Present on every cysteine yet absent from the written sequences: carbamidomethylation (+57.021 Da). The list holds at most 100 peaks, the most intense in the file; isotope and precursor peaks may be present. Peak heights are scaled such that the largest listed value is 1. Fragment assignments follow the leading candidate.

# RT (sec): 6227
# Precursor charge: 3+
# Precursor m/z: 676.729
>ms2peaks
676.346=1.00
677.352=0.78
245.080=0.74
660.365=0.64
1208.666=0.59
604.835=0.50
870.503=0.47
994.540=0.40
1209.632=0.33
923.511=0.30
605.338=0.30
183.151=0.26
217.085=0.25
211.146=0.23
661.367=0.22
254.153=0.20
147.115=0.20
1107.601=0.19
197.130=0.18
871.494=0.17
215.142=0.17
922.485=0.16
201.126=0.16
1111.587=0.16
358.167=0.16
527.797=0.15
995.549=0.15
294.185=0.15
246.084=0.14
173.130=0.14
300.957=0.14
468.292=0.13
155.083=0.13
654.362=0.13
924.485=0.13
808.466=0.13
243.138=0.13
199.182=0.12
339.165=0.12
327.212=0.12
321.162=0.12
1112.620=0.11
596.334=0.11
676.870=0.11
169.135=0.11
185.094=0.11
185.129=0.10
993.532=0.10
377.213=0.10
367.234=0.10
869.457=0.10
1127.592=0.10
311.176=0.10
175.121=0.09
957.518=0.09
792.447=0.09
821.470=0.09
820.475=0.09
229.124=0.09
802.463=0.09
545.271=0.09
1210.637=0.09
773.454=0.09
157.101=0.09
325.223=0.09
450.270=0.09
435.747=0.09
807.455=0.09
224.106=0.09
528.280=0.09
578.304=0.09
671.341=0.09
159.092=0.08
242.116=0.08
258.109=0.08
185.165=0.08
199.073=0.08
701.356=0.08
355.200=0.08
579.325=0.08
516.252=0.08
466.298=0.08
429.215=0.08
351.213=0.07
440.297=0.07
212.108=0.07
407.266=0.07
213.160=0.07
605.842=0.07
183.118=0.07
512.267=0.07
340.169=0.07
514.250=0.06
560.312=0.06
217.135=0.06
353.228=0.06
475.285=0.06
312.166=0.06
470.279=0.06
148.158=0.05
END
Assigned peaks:
- y1+ +K, 147.12
- y3+ +TE, 377.21
- y6+ +PSV, 660.37
- y7+ +I, 773.45
- y8+ +P, 870.50
- y8++, 435.75
- y9+ +S, 957.52
- y10++ +P, 527.80
- y11+ +G, 1111.59
- y12+ +P, 1208.67
- y12++, 604.84
- y13++ +V, 654.36
- b3+ +GSP, 242.12
- b4+ +L, 355.20
- b5+ +L, 468.29
- b3-H2O+, 224.11
- b5-H2O+, 450.27
- internal-GPV, 254.15
- y12++ 13C, 605.34
- y12++ 13C2, 605.84
- y6+ 13C, 661.37
Best candidate: GSPLLGPVVPGPSPIPSVTEK (near certain, 99%)
Formula: C93H154N22O28 | Bonds covered: 13 of 20 | From protein: Centromere protein F (CENPF, P49454) | Location: 2899-2919 | Species: Homo sapiens | Order not fixed by the main ion series: G1-P3, G6-V8, P16-V18, T19-E20

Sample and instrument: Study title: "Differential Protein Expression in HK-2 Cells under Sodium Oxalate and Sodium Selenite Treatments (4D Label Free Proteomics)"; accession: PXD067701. Organism(s): Homo sapiens. Sample conditions: strain: HK-2; material: cells; treatment: sodium oxalate. Peptides were produced with trypsin as the protease. Setup: Q Exactive, HCD.